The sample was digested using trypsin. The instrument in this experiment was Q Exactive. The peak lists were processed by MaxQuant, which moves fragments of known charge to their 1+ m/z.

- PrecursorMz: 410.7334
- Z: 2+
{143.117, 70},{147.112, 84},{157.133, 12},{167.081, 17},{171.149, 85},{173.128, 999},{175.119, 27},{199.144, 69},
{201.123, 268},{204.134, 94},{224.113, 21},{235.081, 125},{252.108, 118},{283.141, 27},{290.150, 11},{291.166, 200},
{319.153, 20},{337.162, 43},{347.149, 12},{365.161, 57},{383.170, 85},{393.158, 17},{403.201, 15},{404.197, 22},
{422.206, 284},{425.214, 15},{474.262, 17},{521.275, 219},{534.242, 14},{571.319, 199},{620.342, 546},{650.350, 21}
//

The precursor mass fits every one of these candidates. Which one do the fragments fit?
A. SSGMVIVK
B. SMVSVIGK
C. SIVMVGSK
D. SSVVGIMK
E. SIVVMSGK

E; SIVVMSGK. A count of matched b and y ions gives 1 for A, 2 for B, 5 for C, 1 for D and 7 for E.

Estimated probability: 99%
Peak annotations:
* 173.128 = a_2
* 620.342 = y_6
* 422.206 = y_4
* 201.123 = b_2
* 521.275 = y_5
* 291.166 = y_3
* 204.134 = y_2
* 171.149 = int. VV-28
* 147.112 = y_1
* 199.144 = int. VV
* 404.197 = y_4-18